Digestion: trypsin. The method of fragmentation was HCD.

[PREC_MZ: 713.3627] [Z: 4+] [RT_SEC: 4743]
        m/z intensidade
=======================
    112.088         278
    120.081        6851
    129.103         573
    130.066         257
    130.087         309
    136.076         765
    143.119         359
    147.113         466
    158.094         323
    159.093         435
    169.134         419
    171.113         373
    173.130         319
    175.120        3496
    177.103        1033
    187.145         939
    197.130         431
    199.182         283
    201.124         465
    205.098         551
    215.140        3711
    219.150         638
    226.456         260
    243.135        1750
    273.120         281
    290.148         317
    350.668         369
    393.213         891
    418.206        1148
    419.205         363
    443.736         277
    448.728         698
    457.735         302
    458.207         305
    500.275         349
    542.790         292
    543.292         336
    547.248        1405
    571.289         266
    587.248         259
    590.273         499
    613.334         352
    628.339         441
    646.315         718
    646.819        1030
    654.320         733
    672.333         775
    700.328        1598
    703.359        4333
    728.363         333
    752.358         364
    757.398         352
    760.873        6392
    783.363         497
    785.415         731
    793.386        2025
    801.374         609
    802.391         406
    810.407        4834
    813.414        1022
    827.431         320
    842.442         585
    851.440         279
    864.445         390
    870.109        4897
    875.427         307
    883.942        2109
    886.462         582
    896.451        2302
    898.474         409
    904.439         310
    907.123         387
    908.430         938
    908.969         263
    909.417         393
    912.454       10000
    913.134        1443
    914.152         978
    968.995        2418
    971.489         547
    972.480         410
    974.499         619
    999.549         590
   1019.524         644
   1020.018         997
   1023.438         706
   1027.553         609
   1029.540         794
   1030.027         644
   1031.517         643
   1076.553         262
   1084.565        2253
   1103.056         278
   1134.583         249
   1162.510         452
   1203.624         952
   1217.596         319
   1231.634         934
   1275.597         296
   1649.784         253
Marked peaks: 175.120 y1 | 290.148 y2 | 418.206 y3 | 547.248 y4 | 646.315 y5 | 793.386 y6 | 1023.438 y8 | 590.273 y9++ | 646.819 y10++ | 703.359 y11++ | 760.873 y12++ | 810.407 y13++ | 883.942 y14++ | 912.454 y15++ | 968.995 y16++ | 1019.524 y17++ | 870.109 y22+++ | 243.135 b2 | 700.328 b6 | 350.668 b6++ | 813.414 b7 | 457.735 b8++ | 1027.553 b9 | 1084.565 b10 | 542.790 b10++ | 1231.634 b11 | 1029.540 b18++ | 1103.056 b19++ | 158.094 y1-NH3 | 273.120 y2-NH3 | 1162.510 y9-NH3 | 1275.597 y10-NH3 | 752.358 y12-NH3++ | 875.427 y14-NH3++ | 896.451 b8-H2O | 448.728 b8-H2O++ | 215.140 a2 | 672.333 a6 | 785.415 a7 | 999.549 a9 | 143.119 internal LG-CO | 171.113 internal LG | 177.103 internal GF-CO | 205.098 internal GF | 112.088 immonium R-NH3 | 120.081 immonium F | 543.292 b10++ isotope | 1020.018 y17++ isotope
Candidate: LEGERDITLGFVDLLRDDFVEQDR (99%)
Modified residues: none; Molecular formula: C124H196N34O43; Intensity explained: 76%; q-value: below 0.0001; Observed mass: 2849.422 Da; Residues whose order the peaks leave open: L1-E2, G3-D6